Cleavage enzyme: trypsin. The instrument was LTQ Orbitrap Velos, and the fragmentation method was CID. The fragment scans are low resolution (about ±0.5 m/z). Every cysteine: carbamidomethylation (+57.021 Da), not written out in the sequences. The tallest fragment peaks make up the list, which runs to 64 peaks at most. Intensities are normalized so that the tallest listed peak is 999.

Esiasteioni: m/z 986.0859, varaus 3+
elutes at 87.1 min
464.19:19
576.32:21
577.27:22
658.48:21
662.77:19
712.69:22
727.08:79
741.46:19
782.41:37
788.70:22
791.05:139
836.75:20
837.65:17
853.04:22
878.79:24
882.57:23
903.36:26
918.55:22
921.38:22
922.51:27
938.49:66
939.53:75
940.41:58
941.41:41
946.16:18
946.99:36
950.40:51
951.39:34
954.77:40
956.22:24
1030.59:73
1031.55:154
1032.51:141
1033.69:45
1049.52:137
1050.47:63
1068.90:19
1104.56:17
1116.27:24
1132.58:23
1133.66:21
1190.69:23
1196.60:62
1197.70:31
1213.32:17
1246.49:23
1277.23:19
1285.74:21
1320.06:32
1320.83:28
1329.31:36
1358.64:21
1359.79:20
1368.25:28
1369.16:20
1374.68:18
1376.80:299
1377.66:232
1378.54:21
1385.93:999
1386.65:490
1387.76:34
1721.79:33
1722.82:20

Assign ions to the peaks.
b5 = 658.48, b11²⁺ = 727.08, b12²⁺ = 791.05, b15²⁺ = 946.99, b7 = 950.40, b7 M+1 = 951.39, b8-H2O = 1031.55, b8 = 1049.52, b8 M+1 = 1050.47, b9 = 1196.60, b9 M+1 = 1197.70, b21²⁺ = 1285.74, b22²⁺ = 1329.31, y13-H2O = 1358.64, y13-H2O M+1 = 1359.79, y13 or b23-H2O²⁺ = 1376.80, b23²⁺ = 1385.93

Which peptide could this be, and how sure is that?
{"GNHYWEYVFQQQPSQEDCEGSSLPA": "99%"}

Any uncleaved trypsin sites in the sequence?
No, none.